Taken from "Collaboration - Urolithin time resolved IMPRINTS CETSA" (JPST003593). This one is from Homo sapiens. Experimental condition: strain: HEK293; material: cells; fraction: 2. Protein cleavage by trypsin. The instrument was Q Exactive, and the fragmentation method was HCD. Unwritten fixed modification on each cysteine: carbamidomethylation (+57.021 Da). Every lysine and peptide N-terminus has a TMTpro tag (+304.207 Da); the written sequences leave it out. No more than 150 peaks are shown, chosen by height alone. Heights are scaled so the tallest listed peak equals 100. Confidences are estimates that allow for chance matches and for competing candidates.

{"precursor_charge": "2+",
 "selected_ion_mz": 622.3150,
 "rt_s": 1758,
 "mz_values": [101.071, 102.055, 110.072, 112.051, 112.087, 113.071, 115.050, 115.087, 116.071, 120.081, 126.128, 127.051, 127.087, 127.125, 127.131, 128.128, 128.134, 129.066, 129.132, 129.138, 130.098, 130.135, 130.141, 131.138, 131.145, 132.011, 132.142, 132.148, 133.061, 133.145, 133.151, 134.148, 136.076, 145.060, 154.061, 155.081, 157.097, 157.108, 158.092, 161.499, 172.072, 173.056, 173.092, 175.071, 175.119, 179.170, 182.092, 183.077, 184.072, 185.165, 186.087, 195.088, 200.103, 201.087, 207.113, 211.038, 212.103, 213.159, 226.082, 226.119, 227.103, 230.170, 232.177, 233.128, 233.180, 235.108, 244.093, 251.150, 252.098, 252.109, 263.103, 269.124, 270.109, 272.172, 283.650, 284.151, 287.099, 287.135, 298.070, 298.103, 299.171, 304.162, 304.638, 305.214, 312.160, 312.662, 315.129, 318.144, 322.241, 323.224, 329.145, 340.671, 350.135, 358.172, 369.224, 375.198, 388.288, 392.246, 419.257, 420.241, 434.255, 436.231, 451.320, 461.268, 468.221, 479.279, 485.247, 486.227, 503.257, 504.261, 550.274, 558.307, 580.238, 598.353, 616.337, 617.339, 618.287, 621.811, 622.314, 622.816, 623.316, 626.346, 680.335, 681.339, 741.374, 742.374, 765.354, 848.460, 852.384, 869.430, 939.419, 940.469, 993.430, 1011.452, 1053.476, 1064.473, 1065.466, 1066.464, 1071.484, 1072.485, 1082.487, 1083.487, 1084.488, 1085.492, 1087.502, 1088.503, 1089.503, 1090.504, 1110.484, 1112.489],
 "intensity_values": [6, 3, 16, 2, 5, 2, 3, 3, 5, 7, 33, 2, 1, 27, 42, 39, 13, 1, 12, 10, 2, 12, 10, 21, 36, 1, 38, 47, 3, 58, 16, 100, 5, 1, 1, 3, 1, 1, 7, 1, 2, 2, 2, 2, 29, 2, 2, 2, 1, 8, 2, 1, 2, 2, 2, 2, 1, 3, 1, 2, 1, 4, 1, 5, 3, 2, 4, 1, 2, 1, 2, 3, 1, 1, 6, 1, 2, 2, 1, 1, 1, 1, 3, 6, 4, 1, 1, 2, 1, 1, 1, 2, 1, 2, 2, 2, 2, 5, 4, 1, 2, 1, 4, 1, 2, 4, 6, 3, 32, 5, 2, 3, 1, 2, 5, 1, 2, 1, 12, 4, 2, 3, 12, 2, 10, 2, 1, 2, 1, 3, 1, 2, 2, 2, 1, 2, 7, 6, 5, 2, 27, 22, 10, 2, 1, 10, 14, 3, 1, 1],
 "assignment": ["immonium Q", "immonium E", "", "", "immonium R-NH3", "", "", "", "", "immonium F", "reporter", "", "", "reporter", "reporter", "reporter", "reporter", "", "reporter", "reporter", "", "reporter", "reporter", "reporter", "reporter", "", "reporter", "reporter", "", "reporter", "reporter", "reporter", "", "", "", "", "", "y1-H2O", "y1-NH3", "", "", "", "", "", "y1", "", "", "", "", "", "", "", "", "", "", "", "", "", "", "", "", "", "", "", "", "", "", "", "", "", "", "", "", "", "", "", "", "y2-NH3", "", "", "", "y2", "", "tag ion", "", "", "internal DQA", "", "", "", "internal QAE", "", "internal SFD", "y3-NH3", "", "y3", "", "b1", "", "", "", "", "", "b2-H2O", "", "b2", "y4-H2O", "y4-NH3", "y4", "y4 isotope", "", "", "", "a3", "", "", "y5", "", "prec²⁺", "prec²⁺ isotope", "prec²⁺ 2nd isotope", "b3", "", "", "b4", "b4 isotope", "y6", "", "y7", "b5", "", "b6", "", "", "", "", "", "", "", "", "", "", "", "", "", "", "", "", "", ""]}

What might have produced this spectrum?
SSFDQAER
Reliability: 99%
Also possible: none close

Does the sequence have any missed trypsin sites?
No missed cleavages.

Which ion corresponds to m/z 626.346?
The identity of the m/z 626.346 peak is b3: the first 3 residues (SSF), charge 1+.

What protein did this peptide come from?
Isoform 2 of Elongation factor 1-delta (EEF1D, P29692-2), residues 168 to 175.